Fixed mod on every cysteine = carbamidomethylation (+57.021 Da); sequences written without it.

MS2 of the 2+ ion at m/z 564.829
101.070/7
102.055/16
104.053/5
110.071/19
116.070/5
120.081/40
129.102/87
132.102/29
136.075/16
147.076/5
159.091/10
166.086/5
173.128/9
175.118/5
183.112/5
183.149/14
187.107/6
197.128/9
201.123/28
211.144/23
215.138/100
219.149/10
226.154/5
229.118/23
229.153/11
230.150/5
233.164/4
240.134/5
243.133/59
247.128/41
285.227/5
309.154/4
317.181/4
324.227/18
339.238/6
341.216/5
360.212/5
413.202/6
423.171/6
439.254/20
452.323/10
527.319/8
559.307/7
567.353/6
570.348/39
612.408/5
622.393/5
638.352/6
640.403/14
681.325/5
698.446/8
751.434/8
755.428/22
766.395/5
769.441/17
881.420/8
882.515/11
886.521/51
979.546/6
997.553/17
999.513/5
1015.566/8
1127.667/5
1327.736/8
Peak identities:
imm E 102.055
y1 132.102
PI-CO internal 183.149
PI internal 211.144
a2 215.138
KP internal 226.154
y2-H2O 229.118
TK internal 230.150
b2 243.133
y2 247.128
STK internal 317.181
PII internal 324.227
KPI internal 339.238
y3 360.212
b4-H2O 413.202
PIID internal 439.254
KPII internal 452.323
b5 559.307
y5 570.348
b6-H2O 638.352
y6 698.446
b7-H2O 751.434
b7 769.441
y8 886.521
b9-H2O 979.546
b9 997.553
y9 1015.566
Likeliest peptide: LESTKPIIDL
Chance of being right: 99%
Calculated monoisotopic mass: 1127.6438 Da | Matched intensity: 57% | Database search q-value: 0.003 | Protein's organism: Mus musculus | Neutral mass: 1127.643 Da | Order not fixed by the main ion series: S3-T4, P6-I7

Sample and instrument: Biological source: Mus musculus. These are peptides measured without any protease digest. The data come from Q Exactive.